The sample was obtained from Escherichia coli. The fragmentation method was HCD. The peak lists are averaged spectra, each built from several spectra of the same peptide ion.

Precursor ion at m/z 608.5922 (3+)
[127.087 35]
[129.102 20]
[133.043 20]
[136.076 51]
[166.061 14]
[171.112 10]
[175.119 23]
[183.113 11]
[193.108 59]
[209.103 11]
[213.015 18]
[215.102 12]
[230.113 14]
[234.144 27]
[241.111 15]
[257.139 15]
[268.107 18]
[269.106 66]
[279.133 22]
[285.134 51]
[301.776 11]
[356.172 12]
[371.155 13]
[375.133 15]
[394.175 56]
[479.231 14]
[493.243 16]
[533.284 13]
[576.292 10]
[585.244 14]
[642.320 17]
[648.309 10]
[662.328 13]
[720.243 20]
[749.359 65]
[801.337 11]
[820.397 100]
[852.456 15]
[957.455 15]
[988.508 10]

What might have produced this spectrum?
HMTQSC[Dioxidation]FHASEMNLR, very strong

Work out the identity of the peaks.
* 175.119 = y1
* 209.103 = internal-HA
* 230.113 = internal-TQ
* 241.111 = a2
* 257.139 = internal-FH-CO
* 269.106 = b2
* 285.134 = internal-FH
* 356.172 = internal-FHA
* 375.133 = internal-EMN
* 479.231 = y8++
* 533.284 = y4
* 585.244 = b5
* 662.328 = y5
* 720.243 = b6
* 749.359 = y6
* 820.397 = y7
* 957.455 = y8